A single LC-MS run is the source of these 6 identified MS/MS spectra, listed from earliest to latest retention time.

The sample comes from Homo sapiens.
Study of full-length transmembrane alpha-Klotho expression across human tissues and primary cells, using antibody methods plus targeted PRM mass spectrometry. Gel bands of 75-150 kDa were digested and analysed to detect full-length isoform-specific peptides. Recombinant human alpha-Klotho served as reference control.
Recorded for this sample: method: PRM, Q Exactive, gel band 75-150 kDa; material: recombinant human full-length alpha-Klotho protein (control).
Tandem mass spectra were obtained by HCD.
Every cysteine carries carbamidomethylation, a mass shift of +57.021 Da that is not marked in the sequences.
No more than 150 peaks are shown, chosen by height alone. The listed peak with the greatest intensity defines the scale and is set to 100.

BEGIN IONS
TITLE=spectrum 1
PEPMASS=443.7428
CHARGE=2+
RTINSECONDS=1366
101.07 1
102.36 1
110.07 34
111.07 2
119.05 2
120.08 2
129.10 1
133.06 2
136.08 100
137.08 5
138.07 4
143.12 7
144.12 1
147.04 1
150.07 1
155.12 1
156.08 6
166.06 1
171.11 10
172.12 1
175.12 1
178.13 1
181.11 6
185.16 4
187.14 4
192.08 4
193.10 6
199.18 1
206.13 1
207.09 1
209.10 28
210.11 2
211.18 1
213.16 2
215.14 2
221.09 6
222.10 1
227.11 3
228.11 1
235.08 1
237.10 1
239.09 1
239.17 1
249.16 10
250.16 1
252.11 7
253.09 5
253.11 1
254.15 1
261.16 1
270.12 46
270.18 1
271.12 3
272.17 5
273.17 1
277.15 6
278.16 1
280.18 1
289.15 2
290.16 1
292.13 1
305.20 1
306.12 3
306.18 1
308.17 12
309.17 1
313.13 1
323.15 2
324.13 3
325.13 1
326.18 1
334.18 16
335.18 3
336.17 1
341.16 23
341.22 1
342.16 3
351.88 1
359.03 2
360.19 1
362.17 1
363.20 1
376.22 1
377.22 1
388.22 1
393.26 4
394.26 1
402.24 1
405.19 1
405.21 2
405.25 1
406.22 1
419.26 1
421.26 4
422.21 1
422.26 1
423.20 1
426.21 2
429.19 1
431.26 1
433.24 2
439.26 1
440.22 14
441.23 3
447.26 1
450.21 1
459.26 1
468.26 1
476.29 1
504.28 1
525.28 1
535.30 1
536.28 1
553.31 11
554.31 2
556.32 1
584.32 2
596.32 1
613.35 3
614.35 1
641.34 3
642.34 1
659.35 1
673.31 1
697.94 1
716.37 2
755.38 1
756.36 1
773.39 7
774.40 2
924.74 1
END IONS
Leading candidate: LGYLVAHN
Confidence: near certain
Chemical formula: C41H63N11O11
Matched intensity: 79%
Labelled peaks: 110.07 -> immonium H | 111.07 -> immonium H iso1 | 133.06 -> y1 | 136.08 -> immonium Y | 137.08 -> immonium Y iso1 | 143.12 -> a2 | 144.12 -> a2 iso1 | 171.11 -> b2 | 172.12 -> b2 iso1 | 181.11 -> int. AH-CO | 185.16 -> int. LV-CO | 193.10 -> int. GY-CO | 209.10 -> int. AH | 210.11 -> int. AH iso1 | 213.16 -> int. LV | 221.09 -> int. GY | 222.10 -> int. GY iso1 | 252.11 -> y2-H2O | 253.09 -> y2-NH3 | 253.11 -> y2-H2O iso1 | 270.12 -> y2 | 271.12 -> y2 iso1 | 277.15 -> y5^2 | 306.18 -> a3 | 308.17 -> int. VAH | 309.17 -> int. VAH iso1 | 323.15 -> y3-H2O | 324.13 -> y3-NH3 | 325.13 -> y3-NH3 iso1 | 334.18 -> b3 | 335.18 -> b3 iso1 | 341.16 -> y3 | 342.16 -> y3 iso1 | 376.22 -> int. YLV | 419.26 -> a4 | 421.26 -> int. LVAH | 422.21 -> y4-H2O | 422.26 -> int. LVAH iso1 | 423.20 -> y4-NH3 | 433.24 -> int. GYLV | 440.22 -> y4 | 441.23 -> y4 iso1 | 447.26 -> b4 | 536.28 -> y5-NH3 | 553.31 -> y5 | 554.31 -> y5 iso1 | 716.37 -> y6 | 756.36 -> y7-NH3 | 773.39 -> y7 | 774.40 -> y7 iso1

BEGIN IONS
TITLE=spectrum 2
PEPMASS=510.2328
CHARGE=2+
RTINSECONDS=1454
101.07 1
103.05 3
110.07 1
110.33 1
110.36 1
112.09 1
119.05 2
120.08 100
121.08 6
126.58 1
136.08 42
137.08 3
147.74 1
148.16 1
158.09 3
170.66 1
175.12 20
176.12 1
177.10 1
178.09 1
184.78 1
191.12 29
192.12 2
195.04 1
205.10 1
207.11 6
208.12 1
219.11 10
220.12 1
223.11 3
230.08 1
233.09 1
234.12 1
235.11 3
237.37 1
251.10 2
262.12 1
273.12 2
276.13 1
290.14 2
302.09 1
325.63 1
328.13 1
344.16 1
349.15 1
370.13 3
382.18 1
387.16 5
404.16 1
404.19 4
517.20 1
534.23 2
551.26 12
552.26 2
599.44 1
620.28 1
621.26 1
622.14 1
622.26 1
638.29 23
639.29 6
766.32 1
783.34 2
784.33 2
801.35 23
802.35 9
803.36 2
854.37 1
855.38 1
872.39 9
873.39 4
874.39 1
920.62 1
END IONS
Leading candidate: FAYSFNDR
Confidence: near certain
Chemical formula: C47H62N12O14
Matched intensity: 95%
Labelled peaks: 112.09 -> immonium R-NH3 | 120.08 -> immonium F | 121.08 -> immonium F iso1 | 136.08 -> immonium Y | 137.08 -> immonium Y iso1 | 158.09 -> y1-NH3 | 175.12 -> y1 | 176.12 -> y1 iso1 | 191.12 -> a2 | 192.12 -> a2 iso1 | 207.11 -> int. AY-CO | 208.12 -> int. AY-CO iso1 | 219.11 -> b2 | 220.12 -> b2 iso1 | 223.11 -> int. YS-CO | 230.08 -> int. ND | 233.09 -> int. YS-H2O | 234.12 -> int. FN-CO | 235.11 -> int. AY | 251.10 -> int. YS | 262.12 -> int. FN | 273.12 -> y2-NH3 | 276.13 -> y4^2 | 290.14 -> y2 | 349.15 -> int. SFN | 382.18 -> b3 | 387.16 -> y3-NH3 | 404.19 -> y3 | 534.23 -> y4-NH3 | 551.26 -> y4 | 552.26 -> y4 iso1 | 620.28 -> y5-H2O | 621.26 -> y5-NH3 | 622.26 -> y5-NH3 iso1 | 638.29 -> y5 | 639.29 -> y5 iso1 | 783.34 -> y6-H2O | 784.33 -> y6-NH3 | 801.35 -> y6 | 802.35 -> y6 iso1 | 803.36 -> y6 iso2 | 854.37 -> y7-H2O | 855.38 -> y7-H2O iso1 | 872.39 -> y7 | 873.39 -> y7 iso1 | 874.39 -> y7 iso2

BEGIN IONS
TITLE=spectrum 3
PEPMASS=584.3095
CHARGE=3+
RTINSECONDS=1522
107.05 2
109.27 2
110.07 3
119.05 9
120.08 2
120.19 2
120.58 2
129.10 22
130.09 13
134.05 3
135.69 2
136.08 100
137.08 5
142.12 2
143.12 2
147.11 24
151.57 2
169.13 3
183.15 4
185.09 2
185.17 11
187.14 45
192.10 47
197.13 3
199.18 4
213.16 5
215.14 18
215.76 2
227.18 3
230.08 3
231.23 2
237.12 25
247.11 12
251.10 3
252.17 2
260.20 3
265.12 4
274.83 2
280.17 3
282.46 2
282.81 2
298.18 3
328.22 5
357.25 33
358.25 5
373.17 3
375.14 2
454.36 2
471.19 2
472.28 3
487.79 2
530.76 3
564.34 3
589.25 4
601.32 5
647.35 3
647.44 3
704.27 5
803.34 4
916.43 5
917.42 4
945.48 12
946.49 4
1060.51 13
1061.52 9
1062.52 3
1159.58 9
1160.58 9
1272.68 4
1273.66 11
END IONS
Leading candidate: YTTILVDSEKEDPIK
Confidence: near certain
Chemical formula: C78H127N17O28
Matched intensity: 72%
Labelled peaks: 129.10 -> y1-H2O | 130.09 -> y1-NH3 | 136.08 -> immonium Y | 137.08 -> immonium Y iso1 | 147.11 -> y1 | 185.17 -> int. LV-CO | 187.14 -> int. TI-CO | 197.13 -> int. TI-H2O | 199.18 -> int. IL-CO | 213.16 -> int. LV | 215.14 -> int. TI | 227.18 -> int. IL | 237.12 -> a2 | 247.11 -> b2-H2O | 260.20 -> y2 | 265.12 -> b2 | 328.22 -> int. TIL | 357.25 -> y3 | 358.25 -> y3 iso1 | 373.17 -> int. KED | 472.28 -> y4 | 530.76 -> y9^2 | 601.32 -> y5 | 945.48 -> y8 | 946.49 -> y8 iso1 | 1060.51 -> y9 | 1061.52 -> y9 iso1 | 1062.52 -> y9 iso2 | 1159.58 -> y10 | 1160.58 -> y10 iso1 | 1272.68 -> y11

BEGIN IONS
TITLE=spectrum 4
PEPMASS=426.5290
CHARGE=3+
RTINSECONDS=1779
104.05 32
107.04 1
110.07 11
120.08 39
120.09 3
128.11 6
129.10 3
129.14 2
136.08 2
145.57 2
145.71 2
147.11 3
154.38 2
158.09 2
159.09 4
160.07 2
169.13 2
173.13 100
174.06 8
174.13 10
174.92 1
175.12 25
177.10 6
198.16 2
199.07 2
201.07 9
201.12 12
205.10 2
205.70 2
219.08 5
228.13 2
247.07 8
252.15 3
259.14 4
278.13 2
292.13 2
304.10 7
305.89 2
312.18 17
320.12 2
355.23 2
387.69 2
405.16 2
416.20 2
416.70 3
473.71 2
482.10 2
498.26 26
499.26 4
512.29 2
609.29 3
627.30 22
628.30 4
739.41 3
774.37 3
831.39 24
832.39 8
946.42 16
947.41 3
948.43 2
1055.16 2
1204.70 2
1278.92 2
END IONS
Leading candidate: SLMDGFEWHR
Confidence: near certain
Chemical formula: C57H80N16O16S
Matched intensity: 82%
Labelled peaks: 104.05 -> immonium M | 110.07 -> immonium H | 120.08 -> immonium F | 158.09 -> y1-NH3 | 159.09 -> immonium W | 173.13 -> a2 | 174.13 -> a2 iso1 | 175.12 -> y1 | 177.10 -> int. GF-CO | 201.12 -> b2 | 205.10 -> int. GF | 219.08 -> int. MD-CO | 247.07 -> int. MD | 304.10 -> int. MDG | 312.18 -> y2 | 320.12 -> int. DGF | 387.69 -> y5^2 | 416.20 -> y6^2 | 473.71 -> y7^2 | 498.26 -> y3 | 499.26 -> y3 iso1 | 609.29 -> y4-H2O | 627.30 -> y4 | 628.30 -> y4 iso1 | 774.37 -> y5 | 831.39 -> y6 | 832.39 -> y6 iso1 | 946.42 -> y7 | 947.41 -> y7 iso1 | 948.43 -> y7 iso2

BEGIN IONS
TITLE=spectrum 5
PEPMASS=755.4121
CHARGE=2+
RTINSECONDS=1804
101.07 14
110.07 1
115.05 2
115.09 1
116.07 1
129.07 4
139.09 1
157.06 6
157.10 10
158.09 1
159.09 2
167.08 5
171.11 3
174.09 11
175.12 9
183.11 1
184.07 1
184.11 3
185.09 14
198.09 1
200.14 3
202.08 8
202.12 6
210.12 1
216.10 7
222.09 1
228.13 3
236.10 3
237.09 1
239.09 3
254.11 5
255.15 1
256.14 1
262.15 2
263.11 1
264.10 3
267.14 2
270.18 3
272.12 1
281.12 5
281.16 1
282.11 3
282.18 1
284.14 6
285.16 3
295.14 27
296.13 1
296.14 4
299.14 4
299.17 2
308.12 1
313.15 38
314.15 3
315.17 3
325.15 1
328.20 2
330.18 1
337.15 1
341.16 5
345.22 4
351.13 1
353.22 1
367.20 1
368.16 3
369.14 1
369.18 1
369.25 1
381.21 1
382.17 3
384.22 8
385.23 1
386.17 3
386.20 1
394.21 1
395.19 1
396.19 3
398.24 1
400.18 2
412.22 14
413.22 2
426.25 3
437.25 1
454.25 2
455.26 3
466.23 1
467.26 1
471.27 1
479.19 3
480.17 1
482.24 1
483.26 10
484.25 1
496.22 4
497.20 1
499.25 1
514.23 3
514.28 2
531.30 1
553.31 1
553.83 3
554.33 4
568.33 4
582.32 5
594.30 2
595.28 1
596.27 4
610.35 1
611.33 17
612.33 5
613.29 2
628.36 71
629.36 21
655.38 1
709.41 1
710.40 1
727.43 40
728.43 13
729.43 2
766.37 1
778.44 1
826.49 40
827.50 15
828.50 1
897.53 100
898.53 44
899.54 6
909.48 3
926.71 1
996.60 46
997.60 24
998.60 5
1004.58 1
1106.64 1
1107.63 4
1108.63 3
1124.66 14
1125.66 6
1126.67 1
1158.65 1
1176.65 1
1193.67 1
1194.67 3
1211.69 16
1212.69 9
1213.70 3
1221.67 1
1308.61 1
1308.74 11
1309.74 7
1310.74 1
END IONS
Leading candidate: NSPSQVAVVPWGLR
Confidence: near certain
Chemical formula: C68H108N20O19
Matched intensity: 87%
Labelled peaks: 101.07 -> immonium Q | 157.10 -> int. SP-CO | 158.09 -> y1-NH3 | 159.09 -> immonium W | 167.08 -> int. SP-H2O | 171.11 -> int. VA | 174.09 -> a2 | 175.12 -> y1 | 184.07 -> b2-H2O | 185.09 -> int. SP | 198.09 -> int. SQ-H2O | 200.14 -> int. QV-CO | 202.08 -> b2 | 216.10 -> int. SQ | 228.13 -> int. QV | 254.11 -> int. SPS-H2O | 256.14 -> int. PW-CO | 270.18 -> int. VAV | 272.12 -> int. SPS | 281.12 -> b3-H2O | 282.11 -> b3-NH3 | 284.14 -> int. PW | 295.14 -> int. PSQ-H2O | 296.14 -> int. PSQ-H2O iso1 | 299.14 -> b3 | 299.17 -> int. QVA | 313.15 -> int. PSQ | 314.15 -> int. PSQ iso1 | 315.17 -> int. SQV | 328.20 -> y3-NH3 | 341.16 -> int. PWG | 345.22 -> y3 | 368.16 -> b4-H2O | 369.14 -> b4-NH3 | 369.25 -> int. VAVV | 386.17 -> b4 | 386.20 -> int. SQVA | 398.24 -> int. QVAV | 400.18 -> int. SPSQ | 412.22 -> int. PSQV | 413.22 -> int. PSQV iso1 | 454.25 -> int. PWGL | 483.26 -> int. PSQVA | 484.25 -> int. PSQVA iso1 | 496.22 -> b5-H2O | 497.20 -> b5-NH3 | 514.23 -> b5 | 514.28 -> y4-NH3 | 531.30 -> y4 | 582.32 -> int. PSQVAV | 595.28 -> b6-H2O | 596.27 -> b6-NH3 | 611.33 -> y5-NH3 | 612.33 -> y5-NH3 iso1 | 613.29 -> b6 | 628.36 -> y5 | 629.36 -> y5 iso1 | 710.40 -> y6-NH3 | 727.43 -> y6 | 728.43 -> y6 iso1 | 729.43 -> y6 iso2 | 766.37 -> b8-NH3 | 826.49 -> y7 | 827.50 -> y7 iso1 | 828.50 -> y7 iso2 | 897.53 -> y8 | 898.53 -> y8 iso1 | 899.54 -> y8 iso2 | 996.60 -> y9 | 997.60 -> y9 iso1 | 998.60 -> y9 iso2 | 1107.63 -> y10-NH3 | 1108.63 -> y10-NH3 iso1 | 1124.66 -> y10 | 1125.66 -> y10 iso1 | 1126.67 -> y10 iso2 | 1193.67 -> y11-H2O | 1194.67 -> y11-NH3 | 1211.69 -> y11 | 1212.69 -> y11 iso1 | 1213.70 -> y11 iso2 | 1308.74 -> y12 | 1309.74 -> y12 iso1 | 1310.74 -> y12 iso2

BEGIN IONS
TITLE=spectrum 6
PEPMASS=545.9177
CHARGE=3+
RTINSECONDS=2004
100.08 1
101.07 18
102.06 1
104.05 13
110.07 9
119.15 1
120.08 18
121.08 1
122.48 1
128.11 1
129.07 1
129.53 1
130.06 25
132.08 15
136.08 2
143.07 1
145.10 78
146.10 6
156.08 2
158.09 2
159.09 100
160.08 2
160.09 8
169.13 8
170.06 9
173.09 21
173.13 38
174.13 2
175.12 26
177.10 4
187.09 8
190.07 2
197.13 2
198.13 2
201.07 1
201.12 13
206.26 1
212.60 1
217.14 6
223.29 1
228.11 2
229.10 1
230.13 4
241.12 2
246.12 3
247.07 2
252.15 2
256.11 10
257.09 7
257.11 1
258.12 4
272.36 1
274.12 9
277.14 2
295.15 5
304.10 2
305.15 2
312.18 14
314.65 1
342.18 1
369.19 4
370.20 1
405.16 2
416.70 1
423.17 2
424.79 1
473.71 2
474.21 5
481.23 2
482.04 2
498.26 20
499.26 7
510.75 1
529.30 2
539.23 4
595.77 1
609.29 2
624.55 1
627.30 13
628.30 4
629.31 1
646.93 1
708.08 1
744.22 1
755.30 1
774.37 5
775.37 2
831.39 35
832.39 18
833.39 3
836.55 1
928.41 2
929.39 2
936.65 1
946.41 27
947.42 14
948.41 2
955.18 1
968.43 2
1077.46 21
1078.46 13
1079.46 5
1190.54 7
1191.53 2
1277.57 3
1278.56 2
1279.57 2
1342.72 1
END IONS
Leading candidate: TAWSLMDGFEWHR
Confidence: near certain
Chemical formula: C75H102N20O20S
Matched intensity: 78%
Labelled peaks: 102.06 -> immonium E | 104.05 -> immonium M | 110.07 -> immonium H | 120.08 -> immonium F | 121.08 -> immonium F iso1 | 145.10 -> a2 | 146.10 -> a2 iso1 | 158.09 -> y1-NH3 | 159.09 -> immonium W | 160.09 -> immonium W iso1 | 173.09 -> b2 | 173.13 -> int. SL-CO | 174.13 -> int. SL-CO iso1 | 175.12 -> y1 | 201.12 -> int. SL | 230.13 -> int. AW-CO | 241.12 -> y3-NH3^2 | 246.12 -> int. WS-CO | 247.07 -> int. MD | 256.11 -> int. WS-H2O | 257.11 -> int. WS-H2O iso1 | 258.12 -> int. AW | 274.12 -> int. WS | 295.15 -> y2-NH3 | 304.10 -> int. MDG | 305.15 -> y4-H2O^2 | 312.18 -> y2 | 473.71 -> y7^2 | 481.23 -> y3-NH3 | 498.26 -> y3 | 499.26 -> y3 iso1 | 539.23 -> y8^2 | 595.77 -> y9^2 | 609.29 -> y4-H2O | 627.30 -> y4 | 628.30 -> y4 iso1 | 629.31 -> y4 iso2 | 774.37 -> y5 | 775.37 -> y5 iso1 | 831.39 -> y6 | 832.39 -> y6 iso1 | 833.39 -> y6 iso2 | 928.41 -> y7-H2O | 929.39 -> y7-NH3 | 946.41 -> y7 | 947.42 -> y7 iso1 | 948.41 -> y7 iso2 | 1077.46 -> y8 | 1078.46 -> y8 iso1 | 1079.46 -> y8 iso2 | 1190.54 -> y9 | 1191.53 -> y9 iso1 | 1277.57 -> y10 | 1278.56 -> y10 iso1 | 1279.57 -> y10 iso2